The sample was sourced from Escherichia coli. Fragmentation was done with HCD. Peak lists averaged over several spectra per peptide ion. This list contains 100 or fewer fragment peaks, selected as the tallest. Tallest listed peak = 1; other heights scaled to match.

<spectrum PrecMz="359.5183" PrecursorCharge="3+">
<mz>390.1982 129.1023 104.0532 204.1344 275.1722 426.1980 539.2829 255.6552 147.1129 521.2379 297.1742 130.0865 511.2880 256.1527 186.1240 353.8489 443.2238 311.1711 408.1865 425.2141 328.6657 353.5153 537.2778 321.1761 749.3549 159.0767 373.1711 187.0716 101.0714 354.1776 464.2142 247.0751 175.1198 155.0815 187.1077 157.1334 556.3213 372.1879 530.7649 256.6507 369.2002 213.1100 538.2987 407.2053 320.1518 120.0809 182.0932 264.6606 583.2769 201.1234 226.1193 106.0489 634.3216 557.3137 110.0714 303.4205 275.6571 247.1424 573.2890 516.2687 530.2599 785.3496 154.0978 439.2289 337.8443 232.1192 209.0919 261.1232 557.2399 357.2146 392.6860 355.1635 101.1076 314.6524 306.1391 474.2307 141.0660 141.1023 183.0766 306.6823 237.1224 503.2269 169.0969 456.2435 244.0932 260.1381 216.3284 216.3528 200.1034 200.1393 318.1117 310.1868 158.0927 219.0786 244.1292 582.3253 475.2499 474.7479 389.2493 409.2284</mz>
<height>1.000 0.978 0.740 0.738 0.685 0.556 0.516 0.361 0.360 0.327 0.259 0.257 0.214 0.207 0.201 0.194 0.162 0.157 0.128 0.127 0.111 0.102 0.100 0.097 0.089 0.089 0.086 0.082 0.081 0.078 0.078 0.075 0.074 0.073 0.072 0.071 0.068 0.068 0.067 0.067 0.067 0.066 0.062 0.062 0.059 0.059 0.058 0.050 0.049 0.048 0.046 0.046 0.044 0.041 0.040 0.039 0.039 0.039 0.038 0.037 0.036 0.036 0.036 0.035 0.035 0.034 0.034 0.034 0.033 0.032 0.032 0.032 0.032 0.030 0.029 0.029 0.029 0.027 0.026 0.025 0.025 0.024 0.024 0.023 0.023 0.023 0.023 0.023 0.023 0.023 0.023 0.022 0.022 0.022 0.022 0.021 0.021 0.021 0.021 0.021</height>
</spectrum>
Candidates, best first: {"QAKDIMDAGK": "very strong"}
Modified residues: none
Bonds covered: 9 of 9
Protein match: Adenylate kinase (adk, P69441)
Taxon: Escherichia coli
Matched peaks:
m/z 147.1129: y1+
m/z 204.1344: y2+
m/z 275.1722: y3+
m/z 390.1982: y4+
m/z 521.2379: y5+
m/z 261.1232: y5++
m/z 634.3216: y6+
m/z 749.3549: y7+
m/z 439.2289: y8++
m/z 474.7479: y9++
m/z 200.1034: b2+
m/z 443.2238: b4+
m/z 129.1023: y1-H2O+
m/z 130.0865: y1-NH3+
m/z 186.1240: y2-H2O+
m/z 187.1077: y2-NH3+
m/z 372.1879: y4-H2O+
m/z 373.1711: y4-NH3+
m/z 503.2269: y5-H2O+
m/z 182.0932: b2-H2O+
m/z 183.0766: b2-NH3+
m/z 310.1868: b3-H2O+
m/z 311.1711: b3-NH3+
m/z 425.2141: b4-H2O+
m/z 426.1980: b4-NH3+
m/z 213.1100: b4-H2O++
m/z 538.2987: b5-H2O+
m/z 539.2829: b5-NH3+
m/z 785.3496: b7-NH3+
m/z 392.6860: b7-H2O++
m/z 101.0714: a1+
m/z 353.5153: precursor-H2O+++
m/z 353.8489: precursor-NH3+++
m/z 159.0767: DA-CO internal
m/z 187.0716: DA internal
m/z 200.1393: AK internal
m/z 219.0786: MD-CO internal
m/z 244.0932: DAG internal
m/z 244.1292: KD internal
m/z 247.0751: MD internal
m/z 318.1117: MDA internal
m/z 357.2146: KDI internal
m/z 101.1076: imm K
m/z 104.0532: imm M
m/z 354.1776: precursor-NH3+++ 13C
m/z 475.2499: y9++ 13C